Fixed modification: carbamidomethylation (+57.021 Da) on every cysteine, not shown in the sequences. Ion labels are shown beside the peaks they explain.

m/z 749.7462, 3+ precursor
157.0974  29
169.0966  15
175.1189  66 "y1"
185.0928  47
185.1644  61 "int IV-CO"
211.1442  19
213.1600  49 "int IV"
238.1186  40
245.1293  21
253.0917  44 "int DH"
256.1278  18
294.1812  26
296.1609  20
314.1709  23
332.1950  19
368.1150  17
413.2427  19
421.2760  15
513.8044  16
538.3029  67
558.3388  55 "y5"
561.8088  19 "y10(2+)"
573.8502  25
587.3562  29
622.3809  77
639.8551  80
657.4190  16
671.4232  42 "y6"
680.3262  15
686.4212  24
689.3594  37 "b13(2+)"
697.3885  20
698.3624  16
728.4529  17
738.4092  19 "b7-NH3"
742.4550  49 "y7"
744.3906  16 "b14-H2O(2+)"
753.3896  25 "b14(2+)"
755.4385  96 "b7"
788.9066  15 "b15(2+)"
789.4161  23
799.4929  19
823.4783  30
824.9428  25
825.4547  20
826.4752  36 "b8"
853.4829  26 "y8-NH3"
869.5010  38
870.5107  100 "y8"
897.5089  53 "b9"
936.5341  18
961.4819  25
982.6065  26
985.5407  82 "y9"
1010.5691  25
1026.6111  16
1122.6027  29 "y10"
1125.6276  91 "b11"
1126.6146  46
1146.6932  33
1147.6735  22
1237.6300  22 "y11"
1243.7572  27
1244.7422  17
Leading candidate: RIVITGDAALDHDQALAQAIR
Est. probability: 0.99
Could also be: none in contention
Mods: none
Elemental formula: C96H163N31O31
Explained intensity: 48%
Bond coverage: 11 of 20
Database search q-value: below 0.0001
Protein: Band 4.1-like protein 2 (Epb41l2, O70318)
Residues: 940-960
Measured neutral mass: 2246.217 Da
Stretches of unproven order: R1-D7, A17-I20

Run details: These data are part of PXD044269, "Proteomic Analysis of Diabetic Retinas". This sample is of Mus musculus origin. Protein digestion was performed with trypsin. The instrument was LTQ Orbitrap Velos, and the fragmentation method was HCD.